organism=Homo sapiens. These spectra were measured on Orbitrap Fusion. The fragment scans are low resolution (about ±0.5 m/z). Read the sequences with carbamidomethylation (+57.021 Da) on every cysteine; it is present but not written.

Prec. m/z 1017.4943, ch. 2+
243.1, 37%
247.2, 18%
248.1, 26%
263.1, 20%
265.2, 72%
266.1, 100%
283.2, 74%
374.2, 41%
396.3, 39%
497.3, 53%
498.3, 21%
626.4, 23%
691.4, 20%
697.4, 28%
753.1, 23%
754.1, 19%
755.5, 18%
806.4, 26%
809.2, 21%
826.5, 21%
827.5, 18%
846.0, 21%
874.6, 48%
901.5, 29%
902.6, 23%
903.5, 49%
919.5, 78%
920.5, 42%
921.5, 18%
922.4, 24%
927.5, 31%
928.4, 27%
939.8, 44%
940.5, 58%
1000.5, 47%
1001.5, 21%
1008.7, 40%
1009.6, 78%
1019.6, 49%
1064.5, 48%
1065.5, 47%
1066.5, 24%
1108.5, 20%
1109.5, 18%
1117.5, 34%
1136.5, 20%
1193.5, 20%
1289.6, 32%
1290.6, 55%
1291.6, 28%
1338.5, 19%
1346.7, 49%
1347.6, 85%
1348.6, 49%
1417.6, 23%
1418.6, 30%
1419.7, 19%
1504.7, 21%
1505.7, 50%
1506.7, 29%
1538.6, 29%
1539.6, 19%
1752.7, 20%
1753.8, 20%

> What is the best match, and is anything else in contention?
  GVMGGQSAGPQHTEAETIQK(+8.01) [firm]

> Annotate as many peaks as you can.
265.2 -> y2-H2O+; 266.1 -> y2-NH3+; 283.2 -> y2+; 374.2 -> a5+; 396.3 -> y3+; 497.3 -> y4+; 498.3 -> y4+ 13C; 626.4 -> y5+; 697.4 -> y6+; 753.1 -> y14++; 826.5 -> y7+; 927.5 -> y8+; 940.5 -> b19++; 1008.7 -> parent-H2O++; 1064.5 -> y9+; 1289.6 -> y11+; 1346.7 -> y12+; 1417.6 -> y13+; 1504.7 -> y14+

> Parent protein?
General vesicular transport factor p115 (USO1, O60763), residues 6 to 25.

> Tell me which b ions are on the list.
b19.

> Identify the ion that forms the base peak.
The ion at m/z 266.1 is y2-NH3+, corresponding to the last 2 residues (QK), charge 1+ after loss of ammonia.

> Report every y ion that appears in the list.
y2, y3, y4, y5, y6, y7, y8, y9, y11, y12, y13 and y14.